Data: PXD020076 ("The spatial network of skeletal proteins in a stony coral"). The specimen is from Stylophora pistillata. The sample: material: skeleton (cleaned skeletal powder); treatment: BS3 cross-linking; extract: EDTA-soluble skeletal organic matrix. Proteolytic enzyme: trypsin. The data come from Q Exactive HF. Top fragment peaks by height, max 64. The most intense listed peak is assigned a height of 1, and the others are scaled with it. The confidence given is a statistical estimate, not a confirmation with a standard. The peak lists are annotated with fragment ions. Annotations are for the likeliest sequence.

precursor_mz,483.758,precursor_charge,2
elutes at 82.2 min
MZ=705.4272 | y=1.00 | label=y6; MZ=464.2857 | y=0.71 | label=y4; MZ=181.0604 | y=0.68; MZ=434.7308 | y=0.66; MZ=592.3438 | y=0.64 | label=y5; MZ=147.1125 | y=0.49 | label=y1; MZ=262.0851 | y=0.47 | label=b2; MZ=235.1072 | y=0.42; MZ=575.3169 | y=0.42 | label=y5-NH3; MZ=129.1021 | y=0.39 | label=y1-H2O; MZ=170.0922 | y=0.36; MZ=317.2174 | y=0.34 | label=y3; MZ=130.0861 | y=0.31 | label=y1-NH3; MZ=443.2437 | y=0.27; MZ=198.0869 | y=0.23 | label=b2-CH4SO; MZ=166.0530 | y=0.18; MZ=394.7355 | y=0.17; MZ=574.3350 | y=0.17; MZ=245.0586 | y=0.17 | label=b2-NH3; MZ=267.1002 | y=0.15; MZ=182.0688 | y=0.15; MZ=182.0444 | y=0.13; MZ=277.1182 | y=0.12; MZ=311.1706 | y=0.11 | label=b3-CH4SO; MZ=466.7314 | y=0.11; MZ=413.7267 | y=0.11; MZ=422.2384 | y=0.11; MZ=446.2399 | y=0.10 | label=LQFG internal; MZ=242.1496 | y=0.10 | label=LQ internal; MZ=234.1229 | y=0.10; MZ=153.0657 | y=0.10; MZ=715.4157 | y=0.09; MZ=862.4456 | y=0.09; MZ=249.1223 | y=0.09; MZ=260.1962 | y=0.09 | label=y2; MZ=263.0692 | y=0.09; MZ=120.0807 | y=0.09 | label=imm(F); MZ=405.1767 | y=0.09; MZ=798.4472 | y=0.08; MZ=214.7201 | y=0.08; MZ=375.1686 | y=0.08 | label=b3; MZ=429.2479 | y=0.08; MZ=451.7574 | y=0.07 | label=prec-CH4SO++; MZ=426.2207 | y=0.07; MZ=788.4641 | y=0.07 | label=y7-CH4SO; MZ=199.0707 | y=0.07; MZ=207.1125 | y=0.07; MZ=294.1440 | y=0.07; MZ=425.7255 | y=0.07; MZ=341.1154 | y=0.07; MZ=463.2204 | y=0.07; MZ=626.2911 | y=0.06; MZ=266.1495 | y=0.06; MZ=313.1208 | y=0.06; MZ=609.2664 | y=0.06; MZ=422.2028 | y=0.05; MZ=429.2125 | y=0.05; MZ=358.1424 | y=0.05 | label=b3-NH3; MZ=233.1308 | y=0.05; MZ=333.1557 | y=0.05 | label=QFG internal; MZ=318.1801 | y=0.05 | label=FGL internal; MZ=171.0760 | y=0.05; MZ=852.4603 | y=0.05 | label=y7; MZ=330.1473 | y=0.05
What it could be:
* NM[+15.9949]LQFGLK: firm, 99%
Modifications: oxidation on M2
Monoisotopic mass: 965.5004 Da
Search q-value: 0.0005
Order taken from the database: none